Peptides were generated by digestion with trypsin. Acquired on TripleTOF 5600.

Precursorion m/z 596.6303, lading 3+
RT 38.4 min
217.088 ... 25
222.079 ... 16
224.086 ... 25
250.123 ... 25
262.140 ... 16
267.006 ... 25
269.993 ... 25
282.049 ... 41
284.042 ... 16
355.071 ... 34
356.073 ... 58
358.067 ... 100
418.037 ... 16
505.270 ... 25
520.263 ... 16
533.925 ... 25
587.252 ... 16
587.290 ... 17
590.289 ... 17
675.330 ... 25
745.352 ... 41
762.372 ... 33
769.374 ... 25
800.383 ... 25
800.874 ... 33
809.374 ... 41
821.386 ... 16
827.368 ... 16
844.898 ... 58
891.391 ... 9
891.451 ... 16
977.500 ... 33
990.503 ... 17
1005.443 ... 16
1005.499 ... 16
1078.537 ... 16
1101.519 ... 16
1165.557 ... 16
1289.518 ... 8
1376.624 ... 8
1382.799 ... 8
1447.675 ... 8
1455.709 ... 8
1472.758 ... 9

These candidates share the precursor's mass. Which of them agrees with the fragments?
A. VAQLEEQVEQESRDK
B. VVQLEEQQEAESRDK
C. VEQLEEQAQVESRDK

Which one? A, VAQLEEQVEQESRDK.

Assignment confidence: 99%
Marked peaks: {"262.14": "y2", "505.27": "y4", "762.37": "y6", "1376.62": "y11", "745.35": "y12++", "809.37": "y13++", "844.90": "y14++", "821.39": "b14++", "1101.52": "y9-NH3", "800.38": "y13-H2O++", "800.87": "y13-NH3++"}